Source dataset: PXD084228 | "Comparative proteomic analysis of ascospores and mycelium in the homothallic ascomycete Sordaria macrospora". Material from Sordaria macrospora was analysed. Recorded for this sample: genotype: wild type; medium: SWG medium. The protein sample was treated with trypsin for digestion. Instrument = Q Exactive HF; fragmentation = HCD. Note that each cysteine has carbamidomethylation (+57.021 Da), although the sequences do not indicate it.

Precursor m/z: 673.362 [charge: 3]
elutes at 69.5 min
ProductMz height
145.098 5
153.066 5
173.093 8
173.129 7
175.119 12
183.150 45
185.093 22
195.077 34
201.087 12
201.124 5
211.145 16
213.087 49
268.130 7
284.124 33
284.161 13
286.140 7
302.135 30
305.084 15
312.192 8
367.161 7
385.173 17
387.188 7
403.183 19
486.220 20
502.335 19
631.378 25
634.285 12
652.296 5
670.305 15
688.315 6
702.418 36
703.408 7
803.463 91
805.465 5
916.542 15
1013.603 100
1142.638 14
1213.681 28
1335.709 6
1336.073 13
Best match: (ac)-STATTTTVAEPITAETILR
Probability correct: 0.99
Mods: acetylation on the N-terminus
Chemical formula: C86H148N22O33
Theoretical neutral mass: 2017.0579 Da
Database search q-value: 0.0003
Protein's organism: Sordaria macrospora
Precursor neutral mass: 2017.064 Da
Residues the ladder does not order: S1-A3, T5-V8, T16-L18
Fragment annotation: y9 (1013.60); y7 (803.46); b2-H2O (213.09); PI-CO internal (183.15); y6 (702.42); b3-H2O (284.12); b3 (302.14); y11 (1213.68); y5 (631.38); b5-H2O (486.22); b4 (403.18); y4 (502.34); b4-H2O (385.17); PI internal (211.15); y8 (916.54); y10 (1142.64); y1 (175.12); AE internal (201.09); TA internal (173.09); PIT internal (312.19); TV-CO internal (173.13); b7-H2O (688.32); TV internal (201.12); TA-CO internal (145.10)